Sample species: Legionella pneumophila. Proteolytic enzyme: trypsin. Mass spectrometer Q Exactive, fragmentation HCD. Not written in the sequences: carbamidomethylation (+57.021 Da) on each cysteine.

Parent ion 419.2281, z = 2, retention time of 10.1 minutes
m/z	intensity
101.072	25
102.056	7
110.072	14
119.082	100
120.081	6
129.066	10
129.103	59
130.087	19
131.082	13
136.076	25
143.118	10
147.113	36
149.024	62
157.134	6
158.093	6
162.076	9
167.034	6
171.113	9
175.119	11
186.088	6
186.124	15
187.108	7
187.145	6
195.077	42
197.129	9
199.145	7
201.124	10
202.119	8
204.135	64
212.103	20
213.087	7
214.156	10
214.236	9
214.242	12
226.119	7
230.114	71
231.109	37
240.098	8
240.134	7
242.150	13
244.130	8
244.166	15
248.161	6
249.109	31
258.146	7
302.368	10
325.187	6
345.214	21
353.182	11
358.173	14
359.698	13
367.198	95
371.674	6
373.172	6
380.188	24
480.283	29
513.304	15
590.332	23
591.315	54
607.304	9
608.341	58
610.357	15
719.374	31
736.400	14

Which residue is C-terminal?
Lysine, symbol K.

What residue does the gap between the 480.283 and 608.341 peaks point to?
The interval measures 128.058 and matches glutamine (Q), residue mass 128.059.

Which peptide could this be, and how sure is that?
TQQIYGK
Match confidence: 99%
Next best: none

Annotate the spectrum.
y3: 367.198
b2: 230.114
y2: 204.135
y1-H2O: 129.103
y5: 608.341
y5-NH3: 591.315
y1: 147.113
y6-NH3: 719.374
y4: 480.283
imm. Q: 101.072
imm. Y: 136.076
b2-H2O: 212.103
y1-NH3: 130.087
y2-H2O: 186.124
b3: 358.173
y6: 736.400
QI internal: 242.150
QI-CO internal: 214.156
a2: 202.119
b2-NH3: 213.087
y2-NH3: 187.108

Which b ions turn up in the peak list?
b2 and b3.

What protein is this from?
Glycine zipper 2TM domain-containing protein (C3928_04420, A0A2S6F1K9), residues 130 to 136; it is shared, with other genes numbering 1.